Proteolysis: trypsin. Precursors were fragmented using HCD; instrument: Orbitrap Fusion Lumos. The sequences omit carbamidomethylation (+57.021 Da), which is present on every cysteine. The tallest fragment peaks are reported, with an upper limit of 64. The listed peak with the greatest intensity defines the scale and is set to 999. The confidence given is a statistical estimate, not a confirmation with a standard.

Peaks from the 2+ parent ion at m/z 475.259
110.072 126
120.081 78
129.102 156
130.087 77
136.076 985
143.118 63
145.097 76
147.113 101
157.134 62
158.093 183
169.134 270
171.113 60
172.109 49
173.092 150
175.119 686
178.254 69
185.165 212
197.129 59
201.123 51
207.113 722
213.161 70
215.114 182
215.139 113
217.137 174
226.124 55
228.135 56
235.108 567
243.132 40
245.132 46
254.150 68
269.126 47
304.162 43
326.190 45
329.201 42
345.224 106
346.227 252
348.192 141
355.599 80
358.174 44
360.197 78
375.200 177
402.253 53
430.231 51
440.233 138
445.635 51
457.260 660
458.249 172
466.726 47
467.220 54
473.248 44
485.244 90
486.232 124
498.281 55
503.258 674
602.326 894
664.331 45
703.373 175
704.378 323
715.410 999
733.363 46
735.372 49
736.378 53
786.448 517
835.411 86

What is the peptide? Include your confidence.
YALVQAER
Confidence in the match: secure, 99%

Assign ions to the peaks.
136.076 [Imm-Y], 158.093 [y1-NH3], 175.119 [y1], 185.165 [int LV-CO], 207.113 [a2], 213.161 [int LV], 228.135 [int VQ], 235.108 [b2], 304.162 [y2], 348.192 [b3], 358.174 [y3-NH3], 375.200 [y3], 485.244 [y4-H2O], 486.232 [y4-NH3], 503.258 [y4], 602.326 [y5], 715.410 [y6], 786.448 [y7]

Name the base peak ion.
The peak at m/z 715.410 is assigned to y6, which represents the last 6 residues (LVQAER), charge 1+.

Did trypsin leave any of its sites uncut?
No, none.

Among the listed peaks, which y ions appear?
y1, y2, y3, y4, y5, y6 and y7.

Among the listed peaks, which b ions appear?
b2 and b3.